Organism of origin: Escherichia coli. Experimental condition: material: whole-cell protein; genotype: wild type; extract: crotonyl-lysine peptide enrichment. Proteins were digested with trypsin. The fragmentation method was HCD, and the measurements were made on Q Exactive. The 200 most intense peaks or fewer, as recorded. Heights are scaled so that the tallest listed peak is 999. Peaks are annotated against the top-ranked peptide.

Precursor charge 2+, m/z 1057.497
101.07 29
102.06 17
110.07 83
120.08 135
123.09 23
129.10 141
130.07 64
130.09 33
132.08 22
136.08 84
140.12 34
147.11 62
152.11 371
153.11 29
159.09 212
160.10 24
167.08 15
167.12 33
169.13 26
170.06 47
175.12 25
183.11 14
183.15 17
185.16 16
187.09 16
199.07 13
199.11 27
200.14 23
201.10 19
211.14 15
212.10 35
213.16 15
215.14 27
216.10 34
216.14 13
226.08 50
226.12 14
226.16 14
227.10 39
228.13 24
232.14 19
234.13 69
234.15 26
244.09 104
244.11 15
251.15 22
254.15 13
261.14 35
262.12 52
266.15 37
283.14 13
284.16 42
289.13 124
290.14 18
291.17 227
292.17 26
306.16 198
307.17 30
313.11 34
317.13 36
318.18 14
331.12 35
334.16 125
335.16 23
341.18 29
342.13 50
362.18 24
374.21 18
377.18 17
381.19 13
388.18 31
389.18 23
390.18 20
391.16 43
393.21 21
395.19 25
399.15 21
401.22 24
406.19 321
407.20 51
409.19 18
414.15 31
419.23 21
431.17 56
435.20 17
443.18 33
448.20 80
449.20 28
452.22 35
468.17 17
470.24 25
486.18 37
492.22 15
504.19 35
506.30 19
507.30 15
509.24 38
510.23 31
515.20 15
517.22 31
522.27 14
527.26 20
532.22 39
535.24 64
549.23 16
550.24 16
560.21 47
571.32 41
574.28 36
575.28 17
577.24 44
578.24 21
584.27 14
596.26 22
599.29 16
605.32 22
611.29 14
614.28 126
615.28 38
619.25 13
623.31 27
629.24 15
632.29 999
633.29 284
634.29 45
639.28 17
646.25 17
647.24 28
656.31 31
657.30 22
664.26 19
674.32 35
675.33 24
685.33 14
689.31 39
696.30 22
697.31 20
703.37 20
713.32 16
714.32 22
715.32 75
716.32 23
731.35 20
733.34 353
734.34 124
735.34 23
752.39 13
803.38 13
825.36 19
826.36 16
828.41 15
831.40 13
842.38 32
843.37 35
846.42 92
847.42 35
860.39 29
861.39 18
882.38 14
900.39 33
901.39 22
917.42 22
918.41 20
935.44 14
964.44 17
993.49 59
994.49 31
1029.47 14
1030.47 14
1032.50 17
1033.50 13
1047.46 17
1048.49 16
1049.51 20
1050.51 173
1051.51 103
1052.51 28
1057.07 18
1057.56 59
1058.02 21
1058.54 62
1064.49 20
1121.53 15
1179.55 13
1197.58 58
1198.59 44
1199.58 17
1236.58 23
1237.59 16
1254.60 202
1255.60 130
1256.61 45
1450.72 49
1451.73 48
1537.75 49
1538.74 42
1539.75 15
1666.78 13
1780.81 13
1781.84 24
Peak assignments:
| m/z | ion |
|---|---|
| 102.06 | imm E |
| 120.08 | imm F |
| 129.10 | y1-H2O |
| 130.09 | y1-NH3 |
| 147.11 | y1 |
| 159.09 | imm W |
| 160.10 | imm W M+1 |
| 199.11 | internal TP |
| 215.14 | internal IT |
| 216.10 | internal NE-CO |
| 216.14 | y2-H2O |
| 226.08 | internal NE-H2O |
| 226.16 | internal K[+68.0262]G-CO |
| 227.10 | internal PE |
| 234.13 | internal FN-CO |
| 244.09 | internal NE |
| 254.15 | internal K[+68.0262]G |
| 262.12 | internal FN |
| 266.15 | internal SK[+68.0262]-H2O |
| 284.16 | internal SK[+68.0262] |
| 291.17 | y3 |
| 292.17 | y3 M+1 |
| 306.16 | a2 |
| 307.17 | a2 M+1 |
| 313.11 | internal NES-H2O |
| 318.18 | internal GFI |
| 331.12 | internal NES |
| 334.16 | b2 |
| 335.16 | b2 M+1 |
| 341.18 | internal SK[+68.0262]G |
| 342.13 | internal PED |
| 388.18 | y4-H2O |
| 391.16 | internal FNE |
| 399.15 | internal PEDG |
| 401.22 | internal K[+68.0262]GF |
| 406.19 | y4 |
| 407.20 | y4 M+1 |
| 409.19 | internal GFGF |
| 419.23 | internal GFIT |
| 431.17 | b3-NH3 |
| 443.18 | internal TPED |
| 448.20 | b3 |
| 449.20 | b3 M+1 |
| 486.18 | internal PEDGS |
| 517.22 | y5-H2O |
| 535.24 | y5 |
| 560.21 | b4-NH3 |
| 577.24 | b4 |
| 614.28 | y6-H2O |
| 615.28 | y6-H2O M+1 |
| 632.29 | y6 |
| 633.29 | y6 M+1 |
| 634.29 | y6 M+2 |
| 647.24 | b5-NH3 |
| 715.32 | y7-H2O |
| 716.32 | y7-H2O M+1 |
| 733.34 | y7 |
| 734.34 | y7 M+1 |
| 735.34 | y7 M+2 |
| 828.41 | y8-H2O |
| 842.38 | b6-H2O |
| 843.37 | b6-NH3 |
| 846.42 | y8 |
| 847.42 | y8 M+1 |
| 860.39 | b6 |
| 900.39 | b7-NH3 |
| 901.39 | b7-NH3 M+1 |
| 917.42 | b7 |
| 993.49 | y9 |
| 994.49 | y9 M+1 |
| 1032.50 | y10-H2O |
| 1033.50 | y10-H2O M+1 |
| 1047.46 | b8-NH3 |
| 1048.49 | prec-H2O++ |
| 1050.51 | y10 |
| 1051.51 | y10 M+1 |
| 1052.51 | y10 M+2 |
| 1064.49 | b8 |
| 1197.58 | y11 |
| 1198.59 | y11 M+1 |
| 1199.58 | y11 M+2 |
| 1236.58 | y12-H2O |
| 1237.59 | y12-H2O M+1 |
| 1254.60 | y12 |
| 1255.60 | y12 M+1 |
| 1256.61 | y12 M+2 |
| 1450.72 | y13 |
| 1451.73 | y13 M+1 |
| 1537.75 | y14 |
Matches:
1. WFNESK[+68.0262]GFGFITPEDGSK (confidence 0.99)
Share of listed intensity explained: 68%; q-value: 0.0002; Protein's organism: Escherichia coli; Precursor neutral mass: 2112.979 Da; Order not fixed by the main ion series: W1-F2, G16-S17